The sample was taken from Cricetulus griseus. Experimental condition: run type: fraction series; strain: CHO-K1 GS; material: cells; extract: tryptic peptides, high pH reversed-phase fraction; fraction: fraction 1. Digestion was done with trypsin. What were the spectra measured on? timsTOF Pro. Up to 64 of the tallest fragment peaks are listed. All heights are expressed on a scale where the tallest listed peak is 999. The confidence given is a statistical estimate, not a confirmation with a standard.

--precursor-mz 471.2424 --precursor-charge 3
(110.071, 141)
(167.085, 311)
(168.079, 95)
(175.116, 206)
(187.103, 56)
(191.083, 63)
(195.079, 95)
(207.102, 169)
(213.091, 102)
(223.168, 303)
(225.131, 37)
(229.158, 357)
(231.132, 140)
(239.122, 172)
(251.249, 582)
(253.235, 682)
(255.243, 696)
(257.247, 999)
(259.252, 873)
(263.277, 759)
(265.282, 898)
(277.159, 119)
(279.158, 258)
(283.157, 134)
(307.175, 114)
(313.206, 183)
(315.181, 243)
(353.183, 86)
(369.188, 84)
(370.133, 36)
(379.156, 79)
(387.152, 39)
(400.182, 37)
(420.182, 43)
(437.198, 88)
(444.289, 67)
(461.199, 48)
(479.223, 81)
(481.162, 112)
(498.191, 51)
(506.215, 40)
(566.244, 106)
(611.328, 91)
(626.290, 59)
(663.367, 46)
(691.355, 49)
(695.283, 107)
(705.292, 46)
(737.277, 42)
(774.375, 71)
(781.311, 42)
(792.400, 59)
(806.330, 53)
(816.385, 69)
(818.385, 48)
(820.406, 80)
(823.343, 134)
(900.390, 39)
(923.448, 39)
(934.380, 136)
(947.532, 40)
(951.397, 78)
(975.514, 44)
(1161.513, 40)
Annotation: 175.116 = y_1 +R | 437.198 = y_3 +MM | 566.244 = y_4 +E | 695.283 = y_5 +E | 823.343 = y_6 +Q | 951.397 = y_7 +Q | 975.514 = b_5 | 934.380 = y_7-NH3
Top hit: (+304.21)-RQQEEMMR
Assignment confidence: 0.90
Lower-ranked matches: -
Formula: C50[13C]7H99N17[15N]2O18S2; Monoisotopic mass: 1410.7032 Da; Share of listed intensity explained: 8%; Backbone bonds with an ion: 6 of 7; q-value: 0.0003; Order not shown by the fragments: none